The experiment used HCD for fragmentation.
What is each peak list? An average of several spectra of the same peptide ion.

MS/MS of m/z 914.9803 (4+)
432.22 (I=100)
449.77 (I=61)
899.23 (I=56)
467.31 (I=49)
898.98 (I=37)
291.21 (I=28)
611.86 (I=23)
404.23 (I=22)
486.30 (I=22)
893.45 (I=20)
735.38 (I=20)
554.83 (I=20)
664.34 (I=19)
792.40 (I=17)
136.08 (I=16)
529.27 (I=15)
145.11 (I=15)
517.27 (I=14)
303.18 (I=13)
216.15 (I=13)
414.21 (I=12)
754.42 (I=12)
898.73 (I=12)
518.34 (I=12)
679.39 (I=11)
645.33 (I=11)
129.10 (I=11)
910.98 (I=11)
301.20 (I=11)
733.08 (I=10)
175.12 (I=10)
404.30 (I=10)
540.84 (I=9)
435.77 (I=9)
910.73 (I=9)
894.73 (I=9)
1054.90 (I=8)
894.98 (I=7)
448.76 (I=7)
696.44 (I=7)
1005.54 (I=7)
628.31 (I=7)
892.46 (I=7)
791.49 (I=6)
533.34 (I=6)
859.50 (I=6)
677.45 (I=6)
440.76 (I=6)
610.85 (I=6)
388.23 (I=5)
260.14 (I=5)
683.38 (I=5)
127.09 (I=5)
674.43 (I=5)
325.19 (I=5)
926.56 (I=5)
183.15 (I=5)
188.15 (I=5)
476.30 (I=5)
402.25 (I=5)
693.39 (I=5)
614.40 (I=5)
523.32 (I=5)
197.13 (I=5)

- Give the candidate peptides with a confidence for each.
  (itraq4)-ASEPPK(itraq4)PLNYM(ox)DILK(itraq4)DFLNETFQNIDR (near certain, 99%)

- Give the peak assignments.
  immonium Y	136.08
tag ion	145.11
y1+	175.12
a1+	188.15
b1+	216.15
b2+	303.18
int PLN	325.19
int K(itraq4)D	388.23
a3+	404.23
b3-H2O+	414.21
b3+	432.22
b6-H2O++	440.76
b6++	449.77
int PPK(itraq4)	467.31
y4+	517.27
b4+	529.27
b8++	554.83
b9++	611.86
int DILK(itraq4)	614.40
y5-NH3+	628.31
y5+	645.33
int PPK(itraq4)PL	677.45
b10++	693.39
b16+++	754.42
int PPK(itraq4)PLN	791.49
y6+	792.40
y13++	892.46
y7+	893.45
precursor-CH4SO++++	898.98
precursor-CH4SO++++ M+1	899.23
precursor-NH3++++	910.73
precursor-NH3++++ M+1	910.98
y15++	1005.54

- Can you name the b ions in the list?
  b1, b2, b3, b4, b6, b8, b9, b10 and b16.

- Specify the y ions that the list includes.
  y1, y4, y5, y6, y7, y13 and y15.

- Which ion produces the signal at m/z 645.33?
  mz=645.33; ion=y5+; description=the last 5 residues (QNIDR), charge 1+